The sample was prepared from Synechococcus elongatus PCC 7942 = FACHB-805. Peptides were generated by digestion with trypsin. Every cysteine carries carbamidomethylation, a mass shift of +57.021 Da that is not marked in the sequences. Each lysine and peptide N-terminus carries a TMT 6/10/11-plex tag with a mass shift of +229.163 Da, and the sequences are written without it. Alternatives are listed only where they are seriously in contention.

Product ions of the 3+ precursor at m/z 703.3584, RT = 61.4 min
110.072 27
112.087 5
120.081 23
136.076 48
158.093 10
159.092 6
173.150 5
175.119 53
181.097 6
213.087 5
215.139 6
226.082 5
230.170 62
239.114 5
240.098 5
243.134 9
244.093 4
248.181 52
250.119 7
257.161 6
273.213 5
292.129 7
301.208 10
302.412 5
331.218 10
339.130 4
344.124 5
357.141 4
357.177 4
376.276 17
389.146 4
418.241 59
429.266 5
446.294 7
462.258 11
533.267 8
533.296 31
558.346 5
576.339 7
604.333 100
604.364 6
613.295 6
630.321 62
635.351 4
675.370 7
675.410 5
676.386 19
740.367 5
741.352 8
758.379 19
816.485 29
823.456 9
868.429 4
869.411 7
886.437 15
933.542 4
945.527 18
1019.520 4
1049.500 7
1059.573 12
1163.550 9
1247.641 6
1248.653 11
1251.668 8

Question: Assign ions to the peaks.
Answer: {"175.119": "y1 +R", "418.241": "y4 +GSV", "533.267": "y5 +D", "630.321": "y6 +P", "758.379": "y7 +Q", "886.437": "y8 +Q", "1049.500": "y9 +Y", "1163.550": "y10 +N", "331.218": "b1 +T", "462.258": "b2 +M", "533.296": "b3 +A", "604.333": "b4 +A", "816.485": "b6 +VL", "945.527": "b7 +E", "1059.573": "b8 +N", "158.093": "y1-NH3", "257.161": "y2-NH3", "613.295": "y6-NH3", "740.367": "y7-H2O", "741.352": "y7-NH3", "868.429": "y8-H2O", "869.411": "y8-NH3", "576.339": "a4", "213.087": "internal-PD", "215.139": "internal-LE-CO", "226.082": "internal-EN-H2O", "243.134": "internal-LE", "244.093": "internal-EN", "292.129": "internal-YQ", "357.141": "internal-PDGS", "357.177": "internal-LEN", "112.087": "immonium R-NH3", "136.076": "immonium Y", "230.170": "cleaved tag"}

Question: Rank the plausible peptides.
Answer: TMAAVLENYQQPDGSVR - confident, 99%

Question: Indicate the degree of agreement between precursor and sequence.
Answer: Against the calculated m/z of 703.3596, the error is -1.8 ppm.

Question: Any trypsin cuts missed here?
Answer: The peptide contains none.

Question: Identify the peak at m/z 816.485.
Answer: m/z 816.485 is due to b6, that is, the first 6 residues (TMAAVL), charge 1+.